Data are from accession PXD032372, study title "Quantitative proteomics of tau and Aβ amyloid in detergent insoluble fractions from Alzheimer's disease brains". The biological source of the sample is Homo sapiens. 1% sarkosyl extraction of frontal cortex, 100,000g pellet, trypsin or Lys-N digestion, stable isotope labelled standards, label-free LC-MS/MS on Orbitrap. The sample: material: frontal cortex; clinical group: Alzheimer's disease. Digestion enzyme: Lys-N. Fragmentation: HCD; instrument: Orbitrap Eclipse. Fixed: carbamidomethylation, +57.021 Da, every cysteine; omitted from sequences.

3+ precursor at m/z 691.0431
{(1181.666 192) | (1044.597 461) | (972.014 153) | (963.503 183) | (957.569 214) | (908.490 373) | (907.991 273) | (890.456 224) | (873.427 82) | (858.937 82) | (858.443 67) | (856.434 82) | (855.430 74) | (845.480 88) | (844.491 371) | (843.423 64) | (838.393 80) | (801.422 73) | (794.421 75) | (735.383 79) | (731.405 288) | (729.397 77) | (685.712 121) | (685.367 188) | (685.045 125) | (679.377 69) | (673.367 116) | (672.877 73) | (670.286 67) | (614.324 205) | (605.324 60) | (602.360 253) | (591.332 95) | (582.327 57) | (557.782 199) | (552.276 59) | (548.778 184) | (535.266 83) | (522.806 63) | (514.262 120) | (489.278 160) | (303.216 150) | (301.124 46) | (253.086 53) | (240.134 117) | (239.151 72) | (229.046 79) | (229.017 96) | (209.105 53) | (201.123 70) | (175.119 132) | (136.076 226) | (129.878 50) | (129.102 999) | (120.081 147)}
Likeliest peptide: KQVEELYHSLLELGEKR
ID confidence: 0.99
Alternative assignments: none
Theoretical neutral mass: 2070.1110 Da
Precursor error: -1.7 ppm
Explained intensity: 71%
Bonds covered: 14 of 16
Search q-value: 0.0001
From protein: Spectrin alpha chain, non-erythrocytic 1 (SPTAN1, Q13813)
Residues: 1067-1083
Organism: Homo sapiens
Measured neutral mass: 2070.107 Da
Residues the ladder does not order: G14-E15
Fragment matches: 1044.597 (y_9), 908.490 (y_15^2 M+1), 844.491 (y_7), 731.405 (y_6), 907.991 (y_15^2), 602.360 (y_5), 136.076 (immonium Y), 890.456 (b_7), 957.569 (y_8), 614.324 (b_5), 557.782 (b_9^2), 1181.666 (y_10), 685.367 (precursor-NH3^3), 548.778 (b_9-H2O^2), 963.503 (y_16-NH3^2), 489.278 (y_4), 972.014 (y_16^2), 303.216 (y_2), 120.081 (b_2-H2O^2), 175.119 (y_1), 685.045 (precursor-H2O^3), 514.262 (b_8^2), 240.134 (b_2-NH3), 591.332 (y_10^2), 873.427 (b_7-NH3), 858.937 (y_14^2 M+1), 735.383 (b_12^2), 729.397 (y_12^2), 672.877 (y_11^2), 239.151 (b_2-H2O), 201.123 (int SL), 858.443 (y_14^2), 522.806 (y_9^2), 605.324 (b_10-H2O^2), 582.327 (y_10-H2O^2)